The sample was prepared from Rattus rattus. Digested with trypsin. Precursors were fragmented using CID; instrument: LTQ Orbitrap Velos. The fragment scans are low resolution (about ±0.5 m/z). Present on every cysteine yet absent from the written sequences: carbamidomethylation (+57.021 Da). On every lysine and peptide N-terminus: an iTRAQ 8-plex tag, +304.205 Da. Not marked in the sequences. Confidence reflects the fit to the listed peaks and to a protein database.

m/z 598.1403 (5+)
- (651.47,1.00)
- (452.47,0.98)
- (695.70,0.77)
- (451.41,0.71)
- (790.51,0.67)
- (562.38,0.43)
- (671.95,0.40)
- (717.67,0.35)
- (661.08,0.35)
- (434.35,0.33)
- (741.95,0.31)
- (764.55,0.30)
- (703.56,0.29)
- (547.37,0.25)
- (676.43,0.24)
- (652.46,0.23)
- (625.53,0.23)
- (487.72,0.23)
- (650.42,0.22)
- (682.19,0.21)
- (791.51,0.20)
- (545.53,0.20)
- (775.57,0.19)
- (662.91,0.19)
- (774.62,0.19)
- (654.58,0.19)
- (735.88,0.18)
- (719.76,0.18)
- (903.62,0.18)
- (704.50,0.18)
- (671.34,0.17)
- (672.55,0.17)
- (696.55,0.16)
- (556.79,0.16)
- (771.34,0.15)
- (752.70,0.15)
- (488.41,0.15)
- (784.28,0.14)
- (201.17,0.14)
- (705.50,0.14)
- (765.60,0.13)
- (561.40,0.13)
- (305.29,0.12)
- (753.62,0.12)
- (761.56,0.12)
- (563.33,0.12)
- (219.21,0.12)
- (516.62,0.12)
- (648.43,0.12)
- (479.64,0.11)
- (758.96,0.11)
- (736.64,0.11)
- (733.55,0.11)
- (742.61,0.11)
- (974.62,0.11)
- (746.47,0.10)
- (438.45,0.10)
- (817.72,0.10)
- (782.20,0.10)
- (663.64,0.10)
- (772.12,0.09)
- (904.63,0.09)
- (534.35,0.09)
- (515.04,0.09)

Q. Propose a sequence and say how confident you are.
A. ELENLAAM(ox)DLELQKIAEK [99%]

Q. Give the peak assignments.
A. b1 = 434.35, y1 = 451.41, b5(2+) = 452.47, b2 = 547.37, y2-H2O = 562.38, y2-H2O isotope = 563.33, a3 or y11(3+) = 648.43, y3 = 651.47, y3 isotope = 652.46, b9(2+) = 654.58, y12(3+) = 671.95, b3 = 676.43, y13(3+) = 695.70, y4 = 764.55, y4 isotope = 765.60, b11(2+) = 775.57, b4 = 790.51, b4 isotope = 791.51, b5 = 903.62, b5 isotope = 904.63, b6 = 974.62

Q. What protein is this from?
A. Secretogranin-1 (Chgb, O35314, Rattus norvegicus), residues 653 to 670.

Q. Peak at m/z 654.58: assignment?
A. The ion at m/z 654.58 is b9(2+), corresponding to the first 9 residues (ELENLAAMD), charge 2+.

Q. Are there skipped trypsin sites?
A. 1 missed, following K14.